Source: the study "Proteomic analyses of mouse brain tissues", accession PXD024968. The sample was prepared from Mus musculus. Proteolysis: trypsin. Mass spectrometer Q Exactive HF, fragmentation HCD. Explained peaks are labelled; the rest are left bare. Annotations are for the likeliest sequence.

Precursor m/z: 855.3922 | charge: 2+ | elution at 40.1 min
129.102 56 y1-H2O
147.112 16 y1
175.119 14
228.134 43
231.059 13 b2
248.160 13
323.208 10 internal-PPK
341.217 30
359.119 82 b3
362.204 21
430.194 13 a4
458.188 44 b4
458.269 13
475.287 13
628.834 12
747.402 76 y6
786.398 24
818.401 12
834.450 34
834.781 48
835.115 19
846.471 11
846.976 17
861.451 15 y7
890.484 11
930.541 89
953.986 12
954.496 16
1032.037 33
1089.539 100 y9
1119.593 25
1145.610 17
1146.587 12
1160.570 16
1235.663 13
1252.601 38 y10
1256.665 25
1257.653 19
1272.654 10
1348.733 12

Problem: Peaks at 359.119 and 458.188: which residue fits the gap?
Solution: The spacing comes out at 99.069. That corresponds to valine (V), residue mass 99.068.

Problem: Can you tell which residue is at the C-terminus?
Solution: K, that is, lysine.

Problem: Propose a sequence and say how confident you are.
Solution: DDQVYPMNPPKYDK (confidence 99%)
Probable co-eluting peptide: VQLLHTQNTSLINTK, 2+, precursor 855.48. Ions: b2 228.134, y2 248.160, b3 341.217, y3 362.204, y4 475.287, y10 1119.593, y11 1256.665